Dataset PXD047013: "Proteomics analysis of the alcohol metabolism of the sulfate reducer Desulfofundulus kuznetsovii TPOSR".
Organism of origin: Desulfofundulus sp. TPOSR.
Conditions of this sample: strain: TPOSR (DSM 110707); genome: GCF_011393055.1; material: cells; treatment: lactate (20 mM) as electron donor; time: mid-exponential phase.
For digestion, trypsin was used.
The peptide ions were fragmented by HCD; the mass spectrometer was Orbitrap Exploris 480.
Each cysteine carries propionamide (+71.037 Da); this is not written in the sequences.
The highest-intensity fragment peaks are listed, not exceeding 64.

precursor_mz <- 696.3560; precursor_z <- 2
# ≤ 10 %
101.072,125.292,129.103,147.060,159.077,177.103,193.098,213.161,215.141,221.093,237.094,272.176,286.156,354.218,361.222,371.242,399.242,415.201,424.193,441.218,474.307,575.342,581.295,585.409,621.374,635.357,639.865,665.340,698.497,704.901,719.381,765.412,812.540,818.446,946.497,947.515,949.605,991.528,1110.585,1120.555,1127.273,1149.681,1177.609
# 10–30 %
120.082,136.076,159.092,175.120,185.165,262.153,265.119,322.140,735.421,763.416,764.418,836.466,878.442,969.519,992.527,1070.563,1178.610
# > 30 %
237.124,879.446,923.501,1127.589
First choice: TGLCGAVSWLDAK, highly likely, 90%
Molecular formula: C61H98N16O19S; Monoisotopic mass: 1390.6915 Da; Precursor error: +4.3 ppm; Intensity explained: 9%; Bond coverage: 5 of 12; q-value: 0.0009
What each peak is:
159.092 → Imm-W
946.497 → y9+
1120.555 → y10+
719.381 → y6+
129.103 → y1-H2O+
818.446 → y7+
159.077 → b2+